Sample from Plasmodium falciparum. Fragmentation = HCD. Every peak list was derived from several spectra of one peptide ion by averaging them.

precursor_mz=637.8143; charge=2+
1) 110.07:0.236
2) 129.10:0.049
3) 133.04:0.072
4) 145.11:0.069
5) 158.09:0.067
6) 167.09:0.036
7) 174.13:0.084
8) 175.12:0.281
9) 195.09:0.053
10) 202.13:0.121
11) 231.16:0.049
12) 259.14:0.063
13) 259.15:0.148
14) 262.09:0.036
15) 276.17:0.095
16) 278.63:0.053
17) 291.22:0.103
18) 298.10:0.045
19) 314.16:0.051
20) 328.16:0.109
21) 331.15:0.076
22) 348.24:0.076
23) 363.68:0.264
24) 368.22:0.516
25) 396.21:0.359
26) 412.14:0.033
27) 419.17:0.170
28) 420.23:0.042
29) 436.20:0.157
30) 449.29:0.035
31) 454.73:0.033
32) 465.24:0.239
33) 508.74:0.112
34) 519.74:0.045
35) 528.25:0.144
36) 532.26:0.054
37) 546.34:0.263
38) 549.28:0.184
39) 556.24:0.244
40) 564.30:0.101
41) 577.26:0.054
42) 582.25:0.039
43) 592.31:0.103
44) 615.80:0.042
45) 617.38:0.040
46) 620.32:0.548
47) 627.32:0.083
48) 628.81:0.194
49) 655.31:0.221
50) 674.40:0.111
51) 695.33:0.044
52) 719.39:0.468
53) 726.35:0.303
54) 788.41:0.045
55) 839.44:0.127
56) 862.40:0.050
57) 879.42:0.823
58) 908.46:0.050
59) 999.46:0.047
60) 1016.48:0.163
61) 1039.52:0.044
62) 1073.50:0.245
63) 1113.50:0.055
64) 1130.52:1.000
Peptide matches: {"(+144.10)-GGHC(+57.02)VALC(+57.02)TR": 0.99}
Elemental formula: C48[13C]3H87N18[15N]O15S2; Explained intensity: 73%
Explained peaks: y7 879.42 | y5 620.32 | a3 368.22 | y6 719.39 | b3 396.21 | b6 726.35 | y1 175.12 | b6^2+ 363.68 | y9 1073.50 | b4 556.24 | imm(H) 110.07 | b5 655.31 | precursor-H2O^2+ 628.81 | y4 549.28 | y3-NH3 419.17 | y8 1016.48 | y3 436.20 | b2 259.15 | y9-H2O^2+ 528.25 | b7 839.44 | b1 202.13 | y8^2+ 508.74 | b5^2+ 328.16 | y2 276.17 | a1 174.13 | a5 627.32 | int C(+57.02)VA 331.15 | imm(C(cam)) 133.04 | tag ion 145.11 | y1-NH3 158.09 | y2-NH3 259.14 | y4-NH3 532.26 | int GH 195.09 | y7-NH3 862.40 | a2 231.16 | b8 999.46 | int HC(+57.02) 298.10 | b7^2+ 420.23 | int GH-CO 167.09 | int C(+57.02)T 262.09